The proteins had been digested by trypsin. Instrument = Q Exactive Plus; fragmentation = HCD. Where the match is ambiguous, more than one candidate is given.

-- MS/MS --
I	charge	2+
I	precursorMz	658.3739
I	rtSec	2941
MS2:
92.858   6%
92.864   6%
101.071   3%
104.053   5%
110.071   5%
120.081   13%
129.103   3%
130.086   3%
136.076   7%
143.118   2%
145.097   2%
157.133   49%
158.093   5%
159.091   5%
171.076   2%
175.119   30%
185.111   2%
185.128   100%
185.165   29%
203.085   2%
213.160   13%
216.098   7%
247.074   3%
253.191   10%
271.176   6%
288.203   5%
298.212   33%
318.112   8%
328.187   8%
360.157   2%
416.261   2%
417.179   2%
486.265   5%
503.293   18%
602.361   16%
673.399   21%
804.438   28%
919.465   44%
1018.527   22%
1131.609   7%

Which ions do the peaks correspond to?
175.12 = y_1+, 288.20 = y_2+, 416.26 = y_3+, 503.29 = y_4+, 602.36 = y_5+, 673.40 = y_6+, 804.44 = y_7+, 919.47 = y_8+, 1018.53 = y_9+, 1131.61 = y_10+, 185.13 = b_2+, 298.21 = b_3+, 158.09 = y_1-NH3+, 271.18 = y_2-NH3+, 486.27 = y_4-NH3+, 157.13 = a_2+, 185.17 = LV-CO internal, 203.09 = MA internal, 213.16 = LV internal, 216.10 = SQ internal, 247.07 = DM internal, 318.11 = DMA internal, 328.19 = LVD internal, 417.18 = VDMA internal, 101.07 = Q immonium, 104.05 = M immonium

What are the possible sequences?
LALVDMAVSQLR
Match probability: 0.99

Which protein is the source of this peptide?
MMPL family transporter (F7D13_04900, A0ABX6EHJ1, Methylocystis rosea), residues 547 to 558 (shared; other genes: 1).

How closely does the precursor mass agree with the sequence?
Referenced to the computed m/z of 658.3738, the error is +0.2 ppm.

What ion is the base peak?
For m/z 185.128, the assignment is b_2+: the first 2 residues (LA), charge 1+.